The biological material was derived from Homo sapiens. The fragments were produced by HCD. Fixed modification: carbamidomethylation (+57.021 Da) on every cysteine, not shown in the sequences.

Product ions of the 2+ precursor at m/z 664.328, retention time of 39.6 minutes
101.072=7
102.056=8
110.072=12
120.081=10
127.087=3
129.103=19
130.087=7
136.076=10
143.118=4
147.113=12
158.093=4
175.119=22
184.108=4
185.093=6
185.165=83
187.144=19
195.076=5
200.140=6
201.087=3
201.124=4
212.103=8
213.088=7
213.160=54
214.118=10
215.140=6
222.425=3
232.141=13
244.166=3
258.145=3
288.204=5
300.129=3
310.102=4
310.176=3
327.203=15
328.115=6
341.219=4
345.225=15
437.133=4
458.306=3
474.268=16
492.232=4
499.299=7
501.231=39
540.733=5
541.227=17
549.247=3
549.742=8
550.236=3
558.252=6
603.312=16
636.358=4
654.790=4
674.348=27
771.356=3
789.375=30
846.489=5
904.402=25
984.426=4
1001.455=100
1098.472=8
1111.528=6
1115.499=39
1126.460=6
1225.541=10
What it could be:
- LVNPDDAEELGR | almost certain
Mods: none | Calculated monoisotopic mass: 1326.6416 Da | Matched intensity: 71% | Bonds covered: 10 of 11 | Protein: Probable D-lactate dehydrogenase, mitochondrial (LDHD, Q86WU2) | Organism: Homo sapiens | Precursor neutral mass: 1326.641 Da | Residues whose order the peaks leave open: L1-V2
Ions assigned: 1001.455 is y9 | 185.165 is a2 | 213.160 is b2 | 1115.499 is y10 | 501.231 is y9²⁺ | 789.375 is y7 | 674.348 is y6 | 904.402 is y8 | 175.119 is y1 | 474.268 is y4 | 603.312 is y5 | 327.203 is b3 | 345.225 is y3 | 232.141 is y2 | 214.118 is internal-VN | 549.742 is y10-NH3²⁺ | 1098.472 is y10-NH3 | 212.103 is internal-NP | 102.056 is imm(E) | 213.088 is internal-PD | 558.252 is y10²⁺ | 328.115 is internal-PDD | 185.093 is internal-PD-CO | 158.093 is y1-NH3 | 184.108 is internal-NP-CO | 984.426 is y9-NH3 | 201.087 is internal-AE | 549.247 is y10-H2O²⁺ | 310.176 is b3-NH3